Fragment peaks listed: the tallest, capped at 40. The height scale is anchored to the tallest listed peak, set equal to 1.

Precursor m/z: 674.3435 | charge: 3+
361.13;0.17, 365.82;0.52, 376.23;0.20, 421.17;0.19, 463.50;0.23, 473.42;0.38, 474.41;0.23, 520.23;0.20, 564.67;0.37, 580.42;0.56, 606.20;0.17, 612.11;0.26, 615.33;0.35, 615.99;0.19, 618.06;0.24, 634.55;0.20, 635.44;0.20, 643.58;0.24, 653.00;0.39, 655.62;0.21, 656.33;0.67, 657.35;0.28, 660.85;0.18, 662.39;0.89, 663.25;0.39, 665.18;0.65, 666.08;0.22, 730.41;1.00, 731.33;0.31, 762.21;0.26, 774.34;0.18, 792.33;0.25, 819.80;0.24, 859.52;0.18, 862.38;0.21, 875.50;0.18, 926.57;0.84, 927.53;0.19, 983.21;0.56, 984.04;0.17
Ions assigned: y3 = 361.13, b8 2+ = 564.67, b9 2+ = 615.33, b12 2+ or y7-H2O = 774.34, y7 = 792.33, b14 2+ = 859.52
Rank 1: (+229.16)-EQLQLSEATGTC(+57.02)LGER, very likely, 90%
Modified residues: a TMT 6/10/11-plex tag on the N-terminus and carbamidomethylation on C12
Chemical formula: C80[13C]4H142N23[15N]O31S
Monoisotopic mass: 2020.0098 Da
Mass error: -0.6 ppm
Bond coverage: 4 of 15
Species: Homo sapiens
Observed mass: 2020.009 Da
Order taken from the database: E1-A8, G10-L13, E15-R16

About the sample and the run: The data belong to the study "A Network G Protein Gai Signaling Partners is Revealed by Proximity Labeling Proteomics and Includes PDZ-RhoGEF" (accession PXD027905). Species of origin: Homo sapiens. Cleaved with trypsin. Fragment spectra were generated by CID and measured on Orbitrap Fusion. Fragment m/z values are accurate only to about 0.5.